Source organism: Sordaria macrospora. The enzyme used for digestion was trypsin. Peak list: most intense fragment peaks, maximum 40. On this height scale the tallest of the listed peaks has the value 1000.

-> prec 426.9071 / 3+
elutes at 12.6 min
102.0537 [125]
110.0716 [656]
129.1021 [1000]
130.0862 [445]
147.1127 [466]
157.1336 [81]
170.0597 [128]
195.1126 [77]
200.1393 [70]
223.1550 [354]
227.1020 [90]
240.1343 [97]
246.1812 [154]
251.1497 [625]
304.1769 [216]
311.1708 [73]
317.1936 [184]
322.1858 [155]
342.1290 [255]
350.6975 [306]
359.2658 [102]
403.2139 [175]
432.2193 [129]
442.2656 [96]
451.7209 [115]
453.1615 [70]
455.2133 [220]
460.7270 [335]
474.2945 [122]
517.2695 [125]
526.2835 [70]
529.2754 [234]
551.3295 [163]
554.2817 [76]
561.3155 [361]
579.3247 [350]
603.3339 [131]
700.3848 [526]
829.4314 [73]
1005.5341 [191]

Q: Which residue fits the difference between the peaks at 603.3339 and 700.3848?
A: The spacing of 97.0509 matches proline (P), whose residue mass is 97.0528.

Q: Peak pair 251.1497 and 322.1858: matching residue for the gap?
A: That is a gap of 71.0361, so it matches alanine (A) (residue mass 71.0371).

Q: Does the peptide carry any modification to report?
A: No modifications to list.

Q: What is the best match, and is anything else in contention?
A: HLAKEPEDIVK, probability 99%

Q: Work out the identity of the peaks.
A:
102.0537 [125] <imm E>
110.0716 [656] <imm H>
129.1021 [1000] <y1-H2O>
130.0862 [445] <y1-NH3>
147.1127 [466] <y1>
157.1336 [81] <unknown>
170.0597 [128] <unknown>
195.1126 [77] <unknown>
200.1393 [70] <internal-AK>
223.1550 [354] <a2>
227.1020 [90] <internal-EP>
240.1343 [97] <unknown>
246.1812 [154] <y2>
251.1497 [625] <b2>
304.1769 [216] <b3-H2O>
311.1708 [73] <unknown>
317.1936 [184] <unknown>
322.1858 [155] <b3>
342.1290 [255] <internal-PED>
350.6975 [306] <y6++>
359.2658 [102] <y3>
403.2139 [175] <b7++>
432.2193 [129] <unknown>
442.2656 [96] <internal-LAKE>
451.7209 [115] <b8-H2O++>
453.1615 [70] <unknown>
455.2133 [220] <internal-PEDI>
460.7270 [335] <b8++>
474.2945 [122] <y4>
517.2695 [125] <b9++>
526.2835 [70] <unknown>
529.2754 [234] <unknown>
551.3295 [163] <a5>
554.2817 [76] <internal-PEDIV>
561.3155 [361] <b5-H2O>
579.3247 [350] <b5>
603.3339 [131] <y5>
700.3848 [526] <y6>
829.4314 [73] <y7>
1005.5341 [191] <unknown>

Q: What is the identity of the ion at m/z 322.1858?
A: m/z: 322.1858 | Ion: b3 | Description: the first 3 residues (HLA), charge 1+